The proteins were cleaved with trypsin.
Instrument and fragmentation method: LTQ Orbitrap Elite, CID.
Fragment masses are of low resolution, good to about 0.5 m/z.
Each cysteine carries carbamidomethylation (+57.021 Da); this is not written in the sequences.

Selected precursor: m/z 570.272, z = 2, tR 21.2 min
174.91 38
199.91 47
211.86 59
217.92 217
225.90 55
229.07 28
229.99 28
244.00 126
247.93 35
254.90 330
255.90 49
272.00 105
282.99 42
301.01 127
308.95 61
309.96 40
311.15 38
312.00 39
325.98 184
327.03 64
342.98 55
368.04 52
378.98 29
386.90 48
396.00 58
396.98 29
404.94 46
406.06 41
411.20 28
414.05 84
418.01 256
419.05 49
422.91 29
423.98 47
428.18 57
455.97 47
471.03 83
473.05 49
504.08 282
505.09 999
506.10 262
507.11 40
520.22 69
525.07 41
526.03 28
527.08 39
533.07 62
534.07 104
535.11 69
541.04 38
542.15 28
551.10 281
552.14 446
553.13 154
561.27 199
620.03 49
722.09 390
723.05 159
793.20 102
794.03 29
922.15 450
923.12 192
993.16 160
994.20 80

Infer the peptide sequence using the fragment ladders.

Precursor record: m/z 570.272 | charge 2+ | neutral mass 1138.529 Da.

We read the y series from the C-terminus, starting from water plus a proton (19.018):
y2 217.92: +198.90 = a gap, perhaps A + K/Q
y4 418.01: +200.09 = a gap, perhaps A + E, or L/I + S, or T + V
y5 533.07: +115.06 = D
y6 620.03: +86.96 = S
The whole peptide (MH+) lies 519.51 above the last y ion, matching a stretch that the mass alone does not identify

Stepping through the b ions from the N-terminus, beginning from a proton (1.007):
b2 244.00: +242.99 = a gap, perhaps D + K/Q, or E + N, or G + W, or R + S
b ion 722.09: +478.09 = a stretch that the mass alone does not identify
b ion 793.20: +71.11 = A
b ion 922.15: +128.95 = E
b ion 993.16: +71.01 = A
Last b ion to MH+ minus water: 128.37 = K/Q

Joining the ladders at b 244.00 and y 620.03: 276.51 = a gap, perhaps E + F, or E + M(+15.99), or L/I + Y

Together the steps give {242.99}{276.51}SDAEA(K/Q), with each open stretch written as its mass.

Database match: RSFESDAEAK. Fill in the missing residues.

The gap of 242.99 is RS, calculated 243.133.
The gap of 276.51 is FE, calculated 276.111.
Its calculated mass is 1138.525 Da, and the precursor gives 1138.529.

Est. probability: 0.99
Peaks accounted for: 199.91: y2-H2O | 217.92: y2 | 225.90: b2-H2O | 244.00: b2 | 418.01: y4 | 419.05: y4 isotope | 533.07: y5 | 561.27: precursor-H2O^2+ | 620.03: y6 | 722.09: b6 | 723.05: b6 isotope | 793.20: b7 | 794.03: b7 isotope | 922.15: b8 | 923.12: b8 isotope | 993.16: b9 | 994.20: b9 isotope